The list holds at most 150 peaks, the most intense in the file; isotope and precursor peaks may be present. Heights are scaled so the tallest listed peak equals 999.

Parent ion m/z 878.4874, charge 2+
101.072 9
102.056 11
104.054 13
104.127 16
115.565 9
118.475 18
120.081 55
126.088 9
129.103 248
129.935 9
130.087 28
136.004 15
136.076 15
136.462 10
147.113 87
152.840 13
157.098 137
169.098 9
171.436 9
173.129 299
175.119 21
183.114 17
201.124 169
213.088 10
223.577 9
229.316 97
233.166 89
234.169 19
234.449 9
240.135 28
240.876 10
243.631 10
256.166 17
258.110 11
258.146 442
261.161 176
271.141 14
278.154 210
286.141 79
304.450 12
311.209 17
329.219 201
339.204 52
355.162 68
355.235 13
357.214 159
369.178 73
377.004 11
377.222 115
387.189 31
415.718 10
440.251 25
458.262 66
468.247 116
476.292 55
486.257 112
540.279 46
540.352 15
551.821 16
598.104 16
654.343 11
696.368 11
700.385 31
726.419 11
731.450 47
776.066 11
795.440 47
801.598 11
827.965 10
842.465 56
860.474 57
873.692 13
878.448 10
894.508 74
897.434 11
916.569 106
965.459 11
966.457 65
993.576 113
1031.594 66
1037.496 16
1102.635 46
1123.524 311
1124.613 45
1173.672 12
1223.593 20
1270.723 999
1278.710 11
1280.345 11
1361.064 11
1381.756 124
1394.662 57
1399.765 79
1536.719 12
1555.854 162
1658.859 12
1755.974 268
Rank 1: TVGVEPAADGKGVVVVMK - 99%
Formula: C77H134N20O24S | Precursor mass error: +0.1 ppm | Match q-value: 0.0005 | Source protein: Large ribosomal subunit protein eL28 (Rpl28, P41105) | Position in protein: 48-65 | Taxon: Mus musculus | Observed mass: 1754.960 Da | Residues the ladder does not order: G12-V14
Annotation:
y13: 1270.72
b3: 258.15
a2: 173.13
p: 1755.97
y1-H2O: 129.10
y2: 278.15
a4: 329.22
b2: 201.12
y16: 1555.85
b4: 357.21
int(VG): 157.10
y14-H2O: 1381.76
b5-H2O: 468.25
y3: 377.22
b5: 486.26
y9: 916.57
y1: 147.11
int(GVE): 286.14
y14: 1399.77
int(EPAA): 369.18
int(PAAD): 355.16
a5: 458.26
y10: 1031.59
y4: 476.29
b4-H2O: 339.20
y7: 731.45
int(PAADGK): 540.28
y11: 1102.64
y14^2+: 700.39
b3-H2O: 240.14
y1-NH3: 130.09
int(VGV): 256.17
b2-H2O: 183.11
y11^2+: 551.82
int(GVVV): 355.24
immonium M: 104.05
y12: 1173.67
int(AAD): 258.11
immonium E: 102.06
b10: 897.43
b7: 654.34
y17^2+: 827.97
int(PA): 169.10

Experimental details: Material from Mus musculus was analysed. The protease here was trypsin. Which instrument? Q Exactive HF. These are deconvoluted peaks, so an ion of higher charge, the precursor included, can appear at its 1+ m/z.